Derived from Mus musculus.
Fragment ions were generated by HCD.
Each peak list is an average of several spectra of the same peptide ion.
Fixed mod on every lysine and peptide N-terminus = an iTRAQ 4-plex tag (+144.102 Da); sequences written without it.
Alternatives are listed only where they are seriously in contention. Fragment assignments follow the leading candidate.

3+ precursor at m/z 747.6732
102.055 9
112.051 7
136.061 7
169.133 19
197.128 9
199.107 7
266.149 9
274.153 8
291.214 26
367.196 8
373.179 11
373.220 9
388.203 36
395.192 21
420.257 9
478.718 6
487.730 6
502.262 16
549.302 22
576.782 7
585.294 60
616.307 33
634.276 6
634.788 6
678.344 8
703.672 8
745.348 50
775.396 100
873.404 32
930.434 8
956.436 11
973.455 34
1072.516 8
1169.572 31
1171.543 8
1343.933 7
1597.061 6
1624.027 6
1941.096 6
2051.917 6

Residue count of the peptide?
16 residues.

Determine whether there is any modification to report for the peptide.
Yes. Reportable: phosphorylation on S10.

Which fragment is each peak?
| m/z | ion |
|---|---|
| 291.21 | y1 |
| 420.26 | y2 |
| 549.30 | y3 |
| 678.34 | y4 |
| 775.40 | y5 |
| 388.20 | y5²⁺ |
| 634.28 | y9²⁺ |
| 274.15 | b1 |
| 373.22 | b2 |
| 502.26 | b3 |
| 616.31 | b4 |
| 745.35 | b5 |
| 873.40 | b6 |
| 266.15 | y3-H2O²⁺ |
| 973.46 | y7-H3PO4 |
| 1072.52 | y8-H3PO4 |
| 1169.57 | y9-H3PO4 |
| 585.29 | y9-H3PO4²⁺ |
| 956.44 | b7-H2O |
| 169.13 | internal PV-CO |
| 197.13 | internal PV |
| 199.11 | internal TP |
| 102.06 | imm. E |
| 634.79 | y9²⁺ 13C |

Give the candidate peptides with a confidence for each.
EVENEQTPVS[+79.9663]EPEEEK
Match confidence: 0.99

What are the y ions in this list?
y1, y2, y3, y4, y5 and y9.